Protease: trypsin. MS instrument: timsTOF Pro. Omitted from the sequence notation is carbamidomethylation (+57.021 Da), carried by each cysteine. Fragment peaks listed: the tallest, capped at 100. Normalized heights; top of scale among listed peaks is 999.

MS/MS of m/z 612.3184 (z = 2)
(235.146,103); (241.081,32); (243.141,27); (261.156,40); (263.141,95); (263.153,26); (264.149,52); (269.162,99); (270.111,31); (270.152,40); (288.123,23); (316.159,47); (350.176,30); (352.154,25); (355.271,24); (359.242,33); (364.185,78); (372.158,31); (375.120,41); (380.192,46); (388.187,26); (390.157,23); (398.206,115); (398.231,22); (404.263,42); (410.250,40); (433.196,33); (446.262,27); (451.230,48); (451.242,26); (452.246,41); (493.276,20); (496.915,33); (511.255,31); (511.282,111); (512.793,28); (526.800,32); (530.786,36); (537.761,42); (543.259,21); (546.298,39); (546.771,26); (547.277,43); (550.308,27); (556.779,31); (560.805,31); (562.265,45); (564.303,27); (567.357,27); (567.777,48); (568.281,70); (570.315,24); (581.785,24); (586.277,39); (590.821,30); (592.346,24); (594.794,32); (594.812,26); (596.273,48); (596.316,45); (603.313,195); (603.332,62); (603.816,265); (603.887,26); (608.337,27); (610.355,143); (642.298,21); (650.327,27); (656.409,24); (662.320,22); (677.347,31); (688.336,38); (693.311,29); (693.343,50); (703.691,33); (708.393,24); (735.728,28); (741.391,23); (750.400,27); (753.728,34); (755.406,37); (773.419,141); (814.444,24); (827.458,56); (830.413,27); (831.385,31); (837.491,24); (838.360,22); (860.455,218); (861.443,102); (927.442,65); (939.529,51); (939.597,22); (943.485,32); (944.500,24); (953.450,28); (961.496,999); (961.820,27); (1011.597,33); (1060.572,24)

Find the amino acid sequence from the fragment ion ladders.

A neutral mass of 1222.622 Da follows from the precursor at m/z 612.3184 with charge 2+.

From the C-terminus, the y series, with water plus one proton (19.018) as its origin:
y2 269.162: +250.144 = possibly H + L/I (order not shown)
y3 398.206: +129.044 = E
y4 511.282: +113.076 = L/I
y5 610.355: +99.073 = V
y6 773.419: +163.064 = Y
y7 860.455: +87.036 = S
y8 961.496: +101.041 = T
y9 1060.572: +99.076 = V
The gap from the last y ion to the whole peptide (MH+) is 163.06, which corresponds to Y

The b series is read from the N-terminus and starts from a proton (1.007):
b2 263.141: +262.134 = possibly V + Y (order not shown)
b3 364.185: +101.044 = T

Reading, N- to C-terminus: YVTSYVLE<gap 250.144> (unresolved stretches are given as masses). L stands for leucine or isoleucine, which have the same mass.

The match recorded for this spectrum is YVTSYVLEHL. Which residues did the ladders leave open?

The gap of 250.144 is HL, calculated 250.143.
The peptide's calculated mass is 1222.623 Da.

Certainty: 0.99
Annotated peaks: 961.496 -> y8; 603.816 -> p-NH3(2+); 860.455 -> y7; 603.313 -> p-H2O(2+); 610.355 -> y5; 773.419 -> y6; 398.206 -> y3; 511.282 -> y4; 235.146 -> a2; 269.162 -> y2; 263.141 -> b2; 364.185 -> b3; 596.273 -> b5-H2O; 380.192 -> y3-H2O; 537.761 -> b9-H2O(2+); 755.406 -> y6-H2O; 530.786 -> y9(2+); 943.485 -> y8-H2O; 546.771 -> b9(2+); 592.346 -> y5-H2O; 1060.572 -> y9; 493.276 -> y4-H2O